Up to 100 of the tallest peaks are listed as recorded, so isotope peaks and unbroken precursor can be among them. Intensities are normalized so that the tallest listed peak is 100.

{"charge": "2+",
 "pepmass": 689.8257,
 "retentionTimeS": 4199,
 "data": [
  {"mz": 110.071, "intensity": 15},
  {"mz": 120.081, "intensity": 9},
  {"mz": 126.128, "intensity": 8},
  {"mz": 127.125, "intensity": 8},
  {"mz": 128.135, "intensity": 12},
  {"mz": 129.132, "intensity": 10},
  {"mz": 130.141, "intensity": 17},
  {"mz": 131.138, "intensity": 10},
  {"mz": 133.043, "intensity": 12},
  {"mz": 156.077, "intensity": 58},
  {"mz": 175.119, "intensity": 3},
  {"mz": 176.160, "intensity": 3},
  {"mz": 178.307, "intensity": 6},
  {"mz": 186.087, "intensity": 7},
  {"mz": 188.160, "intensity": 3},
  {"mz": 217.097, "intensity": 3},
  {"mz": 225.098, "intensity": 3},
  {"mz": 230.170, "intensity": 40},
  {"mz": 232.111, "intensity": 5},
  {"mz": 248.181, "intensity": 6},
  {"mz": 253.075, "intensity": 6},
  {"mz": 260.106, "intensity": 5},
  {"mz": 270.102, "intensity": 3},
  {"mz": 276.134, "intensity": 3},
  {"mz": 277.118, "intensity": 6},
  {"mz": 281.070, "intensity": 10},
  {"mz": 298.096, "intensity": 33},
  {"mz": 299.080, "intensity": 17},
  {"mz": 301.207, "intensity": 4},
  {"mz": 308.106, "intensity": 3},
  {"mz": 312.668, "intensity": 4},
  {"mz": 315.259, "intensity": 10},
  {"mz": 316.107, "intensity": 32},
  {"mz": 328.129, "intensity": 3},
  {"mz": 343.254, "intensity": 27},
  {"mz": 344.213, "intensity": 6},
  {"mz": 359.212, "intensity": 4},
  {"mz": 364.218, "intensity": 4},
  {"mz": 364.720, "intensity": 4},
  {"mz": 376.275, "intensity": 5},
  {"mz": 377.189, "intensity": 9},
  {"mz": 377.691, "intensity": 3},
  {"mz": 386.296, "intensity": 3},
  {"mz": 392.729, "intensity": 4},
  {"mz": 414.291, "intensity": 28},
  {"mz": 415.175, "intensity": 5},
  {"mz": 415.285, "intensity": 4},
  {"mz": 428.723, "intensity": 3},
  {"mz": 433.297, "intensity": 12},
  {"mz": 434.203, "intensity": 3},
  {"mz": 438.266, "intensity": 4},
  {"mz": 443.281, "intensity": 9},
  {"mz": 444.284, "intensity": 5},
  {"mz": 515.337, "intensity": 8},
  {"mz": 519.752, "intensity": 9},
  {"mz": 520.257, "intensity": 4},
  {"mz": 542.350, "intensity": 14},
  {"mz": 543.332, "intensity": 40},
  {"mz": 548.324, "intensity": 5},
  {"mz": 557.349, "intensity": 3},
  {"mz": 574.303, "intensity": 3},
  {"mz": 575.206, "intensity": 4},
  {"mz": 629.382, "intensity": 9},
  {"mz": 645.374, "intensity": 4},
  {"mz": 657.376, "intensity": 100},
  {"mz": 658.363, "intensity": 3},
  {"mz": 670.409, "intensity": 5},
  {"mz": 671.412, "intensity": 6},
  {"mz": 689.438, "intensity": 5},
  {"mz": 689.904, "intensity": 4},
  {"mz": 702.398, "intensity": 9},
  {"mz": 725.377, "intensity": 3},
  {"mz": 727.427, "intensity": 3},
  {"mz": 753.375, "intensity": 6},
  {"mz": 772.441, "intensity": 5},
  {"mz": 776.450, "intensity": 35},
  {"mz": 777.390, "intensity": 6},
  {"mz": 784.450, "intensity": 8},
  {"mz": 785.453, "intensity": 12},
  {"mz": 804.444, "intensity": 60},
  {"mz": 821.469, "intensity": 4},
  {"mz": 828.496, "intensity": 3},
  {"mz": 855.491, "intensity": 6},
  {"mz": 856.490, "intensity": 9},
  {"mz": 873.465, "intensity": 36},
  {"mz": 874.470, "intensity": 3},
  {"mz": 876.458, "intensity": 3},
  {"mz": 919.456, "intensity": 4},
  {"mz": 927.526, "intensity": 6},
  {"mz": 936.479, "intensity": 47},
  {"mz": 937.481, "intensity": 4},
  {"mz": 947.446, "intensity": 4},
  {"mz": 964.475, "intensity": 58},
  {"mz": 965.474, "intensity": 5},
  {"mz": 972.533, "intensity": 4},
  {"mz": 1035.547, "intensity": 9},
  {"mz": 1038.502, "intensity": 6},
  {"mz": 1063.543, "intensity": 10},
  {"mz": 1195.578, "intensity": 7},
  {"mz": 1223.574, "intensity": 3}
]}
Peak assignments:
mz,ion
110.07,imm(H)
120.08,imm(F)
126.13,tag reporter
127.13,tag reporter
128.14,tag reporter
129.13,tag reporter
130.14,tag reporter
131.14,tag reporter
133.04,imm(C(cam))
156.08,y1
230.17,tag ion
232.11,internal C[Carbamidomethyl]V-CO
260.11,internal C[Carbamidomethyl]V
298.10,y2-H2O
308.11,internal FC[Carbamidomethyl]
315.26,a1
316.11,y2
343.25,b1
386.30,a2
414.29,b2
415.18,y3
515.34,a3
543.33,b3
575.21,y4
629.38,a4
657.38,b4
776.45,a5
804.44,b5
936.48,a6
937.48,a6 iso1
947.45,b6-NH3
964.48,b6
965.47,b6 iso1
1035.55,a7
1063.54,b7
1195.58,a8
1223.57,b8
Sequence: [TMT6plex]-LAENFC[Carbamidomethyl]VC[Carbamidomethyl]H 99%
PTMs: a TMT 6/10/11-plex tag on the N-terminus, carbamidomethylation on C6 and carbamidomethylation on C8
Monoisotopic mass: 1377.6372 Da
Error: -0.3 ppm
Explained intensity: 67%
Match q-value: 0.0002
From protein: Adenylate kinase 2, mitochondrial (Ak2, Q9WTP6)
Protein positions: 35-43
Organism: Mus musculus
Neutral mass: 1377.637 Da
Residues the ladder does not order: none

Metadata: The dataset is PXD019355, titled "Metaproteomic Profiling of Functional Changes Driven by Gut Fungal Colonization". Taxonomy: Mus musculus. The sample: material: jejunal tissue. Proteins were proteolysed with trypsin. Spectra were recorded on Orbitrap Fusion Lumos using HCD fragmentation.